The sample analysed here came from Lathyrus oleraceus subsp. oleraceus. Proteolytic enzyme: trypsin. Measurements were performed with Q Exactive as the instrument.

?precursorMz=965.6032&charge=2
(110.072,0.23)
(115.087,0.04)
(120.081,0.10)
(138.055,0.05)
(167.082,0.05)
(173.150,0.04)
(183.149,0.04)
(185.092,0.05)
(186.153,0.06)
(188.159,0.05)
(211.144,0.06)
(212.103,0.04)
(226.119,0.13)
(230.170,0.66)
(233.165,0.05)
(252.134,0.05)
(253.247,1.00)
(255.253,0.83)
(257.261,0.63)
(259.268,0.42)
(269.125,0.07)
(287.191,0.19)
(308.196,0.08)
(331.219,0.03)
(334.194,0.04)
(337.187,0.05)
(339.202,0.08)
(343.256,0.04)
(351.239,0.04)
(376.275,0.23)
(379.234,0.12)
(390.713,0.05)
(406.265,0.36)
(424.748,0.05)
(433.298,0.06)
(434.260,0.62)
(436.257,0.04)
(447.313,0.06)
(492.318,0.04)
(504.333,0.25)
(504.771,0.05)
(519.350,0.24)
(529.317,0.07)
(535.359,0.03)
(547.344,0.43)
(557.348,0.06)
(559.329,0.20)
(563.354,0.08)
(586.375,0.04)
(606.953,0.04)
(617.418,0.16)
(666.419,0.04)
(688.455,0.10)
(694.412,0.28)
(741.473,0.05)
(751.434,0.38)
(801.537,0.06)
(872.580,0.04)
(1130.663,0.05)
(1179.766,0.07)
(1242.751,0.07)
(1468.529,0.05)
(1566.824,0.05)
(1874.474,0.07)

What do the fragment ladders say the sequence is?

The neutral mass is 1929.192 Da for the 2+ precursor at m/z 965.6032.

Starting from water plus a proton (19.018), the y series reads from the C-terminus:
y1 376.275: +357.257 = K(+229.16)
y2 447.313: +71.038 = A
y3 504.333: +57.020 = G
y4 617.418: +113.085 = L/I
y5 688.455: +71.037 = A
y6 801.537: +113.082 = L/I
y7 872.580: +71.043 = A
y? 1179.766: +307.186 = residues not identified by this step
Subtracting the last y ion from MH+: 750.43 = residues not identified by this step

Take a proton (1.007) as the start and read the b series from the N-terminus:
b1 287.191: +286.184 = G with the terminal +229.16
b2 434.260: +147.069 = F
b3 547.344: +113.084 = L/I
b4 694.412: +147.068 = F
b5 751.434: +57.022 = G
b? 1242.751: +491.317 = residues not identified by this step

Combined: (+229.16)-GFLFG<gap 307.186>ALALGAK(+229.16). These steps give only the mass of each gap. Each L may be isoleucine.

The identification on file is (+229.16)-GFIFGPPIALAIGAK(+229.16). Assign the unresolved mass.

PPI accounts for the 307.186 gap (calc. 307.190).
Peptide mass: 1929.186 Da (calculated).

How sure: 0.99
Fragment ions: y1 at 376.275; y2 at 447.313; y3 at 504.333; y4 at 617.418; y5 at 688.455; y6 at 801.537; y7 at 872.580; y10 at 1179.766; b1 at 287.191; b2 at 434.260; b3 at 547.344; b4 at 694.412; b5 at 751.434; b10 at 1242.751; a2 at 406.265; a3 at 519.350; a4 at 666.419; internal-GPP at 252.134; internal-PPI at 308.196; internal-PPIA at 379.234; internal-PPIAL at 492.318; internal-PPIALA at 563.354; Imm-F at 120.081; cleaved tag at 230.170